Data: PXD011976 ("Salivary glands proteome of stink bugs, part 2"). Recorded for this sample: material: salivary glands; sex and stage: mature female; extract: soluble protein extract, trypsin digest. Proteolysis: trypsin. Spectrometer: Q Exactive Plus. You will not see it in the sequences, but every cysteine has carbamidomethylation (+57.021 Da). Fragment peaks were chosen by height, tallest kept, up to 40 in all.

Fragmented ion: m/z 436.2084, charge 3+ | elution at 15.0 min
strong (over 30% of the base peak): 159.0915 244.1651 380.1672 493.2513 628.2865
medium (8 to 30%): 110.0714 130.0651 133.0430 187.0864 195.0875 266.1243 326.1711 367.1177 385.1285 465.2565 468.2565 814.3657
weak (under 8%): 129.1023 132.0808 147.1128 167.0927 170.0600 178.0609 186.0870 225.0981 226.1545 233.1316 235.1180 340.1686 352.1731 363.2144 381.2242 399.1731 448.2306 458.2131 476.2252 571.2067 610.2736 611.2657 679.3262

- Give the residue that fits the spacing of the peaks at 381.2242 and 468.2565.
  Subtraction gives 87.0323, which matches the residue mass of serine (S) (87.0320).

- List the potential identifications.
  GHANIWCSHPK
Certainty: 99%

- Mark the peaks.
    159.0915 immonium W
  628.2865 y5
  493.2513 b5
  380.1672 b4
  244.1651 y2
  195.0875 b2
  110.0714 immonium H
  385.1285 int CSH
  465.2565 a5
  468.2565 y4
  814.3657 y6
  266.1243 b3
  367.1177 int CSH-H2O
  133.0430 immonium C(cam)
  476.2252 b5-NH3
  167.0927 a2
  226.1545 y2-H2O
  225.0981 int SH
  381.2242 y3
  186.0870 int AN
  129.1023 y1-H2O
  399.1731 y6-NH3^2
  147.1128 y1
  352.1731 a4
  610.2736 y5-H2O
  571.2067 int WCSH
  340.1686 b6^2
  679.3262 b6
  363.2144 y3-H2O
  611.2657 y5-NH3
  235.1180 int HP